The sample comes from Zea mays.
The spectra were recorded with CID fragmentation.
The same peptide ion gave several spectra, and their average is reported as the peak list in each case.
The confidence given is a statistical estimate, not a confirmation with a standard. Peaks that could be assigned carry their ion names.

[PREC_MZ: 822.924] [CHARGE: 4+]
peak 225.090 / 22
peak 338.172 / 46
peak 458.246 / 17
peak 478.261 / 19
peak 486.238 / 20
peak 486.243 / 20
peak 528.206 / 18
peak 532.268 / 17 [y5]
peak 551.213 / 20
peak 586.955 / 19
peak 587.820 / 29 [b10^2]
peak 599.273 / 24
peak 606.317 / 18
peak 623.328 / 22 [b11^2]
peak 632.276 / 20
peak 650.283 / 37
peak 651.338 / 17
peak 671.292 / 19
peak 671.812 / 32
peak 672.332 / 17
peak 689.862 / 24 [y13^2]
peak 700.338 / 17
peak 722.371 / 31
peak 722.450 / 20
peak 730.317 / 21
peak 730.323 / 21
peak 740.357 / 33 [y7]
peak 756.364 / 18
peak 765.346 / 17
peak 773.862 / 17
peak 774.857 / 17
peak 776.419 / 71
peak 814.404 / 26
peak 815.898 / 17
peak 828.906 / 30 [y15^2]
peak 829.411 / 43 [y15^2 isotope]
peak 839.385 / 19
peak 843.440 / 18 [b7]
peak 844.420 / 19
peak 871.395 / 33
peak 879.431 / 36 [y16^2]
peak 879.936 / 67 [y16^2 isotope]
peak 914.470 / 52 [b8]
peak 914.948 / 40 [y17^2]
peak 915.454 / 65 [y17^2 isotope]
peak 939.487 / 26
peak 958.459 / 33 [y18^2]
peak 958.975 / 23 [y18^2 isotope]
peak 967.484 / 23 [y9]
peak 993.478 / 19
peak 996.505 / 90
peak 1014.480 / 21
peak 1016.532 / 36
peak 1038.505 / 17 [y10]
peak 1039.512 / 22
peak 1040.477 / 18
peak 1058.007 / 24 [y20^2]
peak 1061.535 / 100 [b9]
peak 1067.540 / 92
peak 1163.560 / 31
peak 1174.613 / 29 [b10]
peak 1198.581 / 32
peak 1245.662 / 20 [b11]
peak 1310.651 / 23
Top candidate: KLTEEEIAFIAQSATN[Deamidated]YINLAQVHAAENAK 85%; alternatively KLTEEEIAFIAQSATNYIN[Deamidated]LAQVHAAENAK 10%
Same sequence; the site is what is uncertain.
Modifications: deamidation on N16; Calculated monoisotopic mass: 3287.6674 Da; Share of listed intensity explained: 39%; Residues the ladder does not order: K1-I7, N16-Y17, I18-L20, Q22-V23, H24-A25, A26-K30